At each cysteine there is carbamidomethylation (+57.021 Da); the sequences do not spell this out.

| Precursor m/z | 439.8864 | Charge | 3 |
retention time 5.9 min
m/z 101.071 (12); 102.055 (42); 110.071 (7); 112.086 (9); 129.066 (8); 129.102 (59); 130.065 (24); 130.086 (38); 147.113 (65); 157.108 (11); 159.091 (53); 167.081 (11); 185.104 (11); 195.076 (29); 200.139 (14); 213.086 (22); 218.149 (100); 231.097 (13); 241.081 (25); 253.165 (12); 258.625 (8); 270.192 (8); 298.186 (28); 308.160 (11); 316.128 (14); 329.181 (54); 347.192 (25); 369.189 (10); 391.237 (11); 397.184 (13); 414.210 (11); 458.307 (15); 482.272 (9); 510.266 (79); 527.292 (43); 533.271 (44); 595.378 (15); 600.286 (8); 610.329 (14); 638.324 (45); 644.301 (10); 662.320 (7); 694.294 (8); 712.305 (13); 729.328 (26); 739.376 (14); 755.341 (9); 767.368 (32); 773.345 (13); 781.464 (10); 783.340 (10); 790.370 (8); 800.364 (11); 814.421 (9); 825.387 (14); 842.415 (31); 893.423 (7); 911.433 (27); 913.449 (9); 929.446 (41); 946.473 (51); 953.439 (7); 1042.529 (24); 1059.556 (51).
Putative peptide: EELRQEWEAK (prob. 99%)
Calculated mass: 1316.6361 Da
Mass error: +1.0 ppm
Share of listed intensity explained: 68%
Precursor neutral mass: 1316.637 Da
What each peak is:
imm Q 101.071
a1 102.055
imm R-NH3 112.086
y1-H2O 129.102
y1-NH3 130.086
y1 147.113
imm W 159.091
y2-H2O 200.139
y2 218.149
a2 231.097
b2-H2O 241.081
y4-NH3++ 258.625
internal LR 270.192
internal EW 316.128
y3-H2O 329.181
y3 347.192
internal RQE 414.210
b4-H2O 510.266
internal ELRQ 527.292
y4 533.271
internal RQEW 600.286
b5-H2O 638.324
y5-H2O 644.301
b6-H2O 767.368
y6-NH3 773.345
y6 790.370
y7-NH3 929.446
y7 946.473
b7-H2O 953.439
y8-NH3 1042.529
y8 1059.556

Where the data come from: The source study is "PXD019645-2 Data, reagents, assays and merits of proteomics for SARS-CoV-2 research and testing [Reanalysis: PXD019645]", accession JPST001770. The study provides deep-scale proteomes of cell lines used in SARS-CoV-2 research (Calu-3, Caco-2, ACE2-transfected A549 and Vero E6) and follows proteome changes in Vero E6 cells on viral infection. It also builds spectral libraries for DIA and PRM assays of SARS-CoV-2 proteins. Digestion of the proteins employed trypsin. Spectrometer: Orbitrap Fusion Lumos.